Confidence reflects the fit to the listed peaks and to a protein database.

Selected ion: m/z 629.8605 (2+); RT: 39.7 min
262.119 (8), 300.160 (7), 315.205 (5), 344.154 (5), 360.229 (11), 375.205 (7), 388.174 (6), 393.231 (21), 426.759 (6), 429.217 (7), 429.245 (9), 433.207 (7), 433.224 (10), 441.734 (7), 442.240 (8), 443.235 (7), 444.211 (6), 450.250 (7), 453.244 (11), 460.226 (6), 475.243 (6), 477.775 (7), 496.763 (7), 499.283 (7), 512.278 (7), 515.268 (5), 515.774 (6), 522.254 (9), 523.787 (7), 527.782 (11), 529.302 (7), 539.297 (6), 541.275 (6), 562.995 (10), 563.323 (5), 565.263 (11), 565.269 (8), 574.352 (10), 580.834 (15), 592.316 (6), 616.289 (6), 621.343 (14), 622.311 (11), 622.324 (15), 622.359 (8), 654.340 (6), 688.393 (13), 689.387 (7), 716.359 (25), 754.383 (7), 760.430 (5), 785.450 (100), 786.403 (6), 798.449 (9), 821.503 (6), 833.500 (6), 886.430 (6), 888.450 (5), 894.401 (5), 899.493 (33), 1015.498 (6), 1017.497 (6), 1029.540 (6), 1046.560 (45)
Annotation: {"y6": 574.35, "y7": 688.39, "y8": 785.45, "y8++": 393.23, "y9": 899.49, "y9++": 450.25, "y10": 1046.56, "y10++": 523.79, "b3": 360.23, "b7": 786.40, "y9-NH3++": 441.73, "y10-NH3": 1029.54, "y10-NH3++": 515.27, "p-NH3++": 621.34, "internal-FN": 262.12, "internal-IFN": 375.21, "y10-NH3++ iso1": 515.77}
ID: VIFNPNTGGIVK [99%]
Modifications: none; Bond coverage: 6 of 11; Residues the ladder does not order: V1-I2, G8-K12

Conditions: The specimen is from Phocaeicola dorei CL02T00C15. Recorded for this sample: strain: CL02T00C15; medium: SAB+ broth. The digest was prepared with trypsin. Acquisition was done on timsTOF Pro.